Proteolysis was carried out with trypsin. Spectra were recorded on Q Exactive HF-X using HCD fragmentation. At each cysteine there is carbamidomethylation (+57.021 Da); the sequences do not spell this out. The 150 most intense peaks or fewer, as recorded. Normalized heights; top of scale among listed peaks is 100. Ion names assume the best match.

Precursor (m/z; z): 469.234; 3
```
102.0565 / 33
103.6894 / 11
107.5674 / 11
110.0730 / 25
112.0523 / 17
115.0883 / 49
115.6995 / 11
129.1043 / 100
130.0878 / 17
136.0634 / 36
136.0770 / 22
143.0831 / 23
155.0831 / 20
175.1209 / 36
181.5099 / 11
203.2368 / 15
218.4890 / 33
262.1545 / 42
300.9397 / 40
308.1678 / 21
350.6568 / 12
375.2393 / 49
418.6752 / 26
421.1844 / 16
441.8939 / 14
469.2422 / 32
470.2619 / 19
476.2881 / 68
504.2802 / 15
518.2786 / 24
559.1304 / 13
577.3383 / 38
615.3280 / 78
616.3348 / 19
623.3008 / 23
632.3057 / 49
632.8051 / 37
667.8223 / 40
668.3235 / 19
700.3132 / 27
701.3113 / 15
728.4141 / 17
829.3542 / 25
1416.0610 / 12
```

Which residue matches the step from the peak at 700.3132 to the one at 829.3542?
Delta = 129.0410; match: glutamate (E) (residue mass 129.0426).

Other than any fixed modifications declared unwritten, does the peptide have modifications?
No, none to report.

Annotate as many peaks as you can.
[(476.29, "y4"), (115.09, "a2"), (375.24, "y3"), (632.31, "y11^2+"), (262.15, "y2"), (667.82, "y12^2+"), (577.34, "y5"), (632.81, "y11^2+ iso1"), (175.12, "y1"), (102.06, "imm E"), (700.31, "b7"), (829.35, "b8"), (143.08, "b2"), (623.30, "y11-H2O^2+"), (668.32, "y12^2+ iso1"), (701.31, "b7 iso1"), (350.66, "b7^2+")]

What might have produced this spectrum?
{"AAGRNDDETTLSR": 0.99}

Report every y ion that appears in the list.
y1, y2, y3, y4, y5, y11 and y12.